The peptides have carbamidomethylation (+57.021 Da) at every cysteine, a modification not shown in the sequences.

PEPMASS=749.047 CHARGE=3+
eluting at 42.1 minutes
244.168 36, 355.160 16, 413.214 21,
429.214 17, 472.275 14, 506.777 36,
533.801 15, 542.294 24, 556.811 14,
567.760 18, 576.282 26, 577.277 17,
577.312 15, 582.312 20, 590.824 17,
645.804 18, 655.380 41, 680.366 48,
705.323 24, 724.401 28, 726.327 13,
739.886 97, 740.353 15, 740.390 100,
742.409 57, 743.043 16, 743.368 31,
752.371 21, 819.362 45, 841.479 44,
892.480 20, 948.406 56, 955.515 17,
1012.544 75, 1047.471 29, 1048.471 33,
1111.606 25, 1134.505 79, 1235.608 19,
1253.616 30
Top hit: KGDQLLSVNGVSVENEYHEK
P(correct): 0.99
Alternatives: none
Modified residues: none; Chemical formula: C96H153N27O35; Intensity explained: 62%; Cleavages seen: 14 of 19; Stretches of unproven order: K1-Q4, H18-K20
Assigned peaks:
244.168 36 (none), 355.160 16 (none), 413.214 21 (y3),
429.214 17 (b4), 472.275 14 (none), 506.777 36 (b10^2+),
533.801 15 (none), 542.294 24 (b5), 556.811 14 (none),
567.760 18 (y9^2+), 576.282 26 (y4), 577.277 17 (none),
577.312 15 (none), 582.312 20 (none), 590.824 17 (b12-H2O^2+),
645.804 18 (y11^2+), 655.380 41 (b6), 680.366 48 (none),
705.323 24 (y5), 724.401 28 (b7-H2O), 726.327 13 (none),
739.886 97 (none), 740.353 15 (none), 740.390 100 (none),
742.409 57 (b7), 743.043 16 (precursor-H2O^3+), 743.368 31 (precursor-NH3^3+),
752.371 21 (y13^2+), 819.362 45 (y6), 841.479 44 (b8),
892.480 20 (none), 948.406 56 (y7), 955.515 17 (b9),
1012.544 75 (b10), 1047.471 29 (y8), 1048.471 33 (y8 iso1),
1111.606 25 (b11), 1134.505 79 (y9), 1235.608 19 (none),
1253.616 30 (none)

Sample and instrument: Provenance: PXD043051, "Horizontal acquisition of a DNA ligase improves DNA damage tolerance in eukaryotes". The sample comes from Adineta vaga. Enzymatic digestion was performed using trypsin. Measurements were performed with timsTOF Pro as the instrument.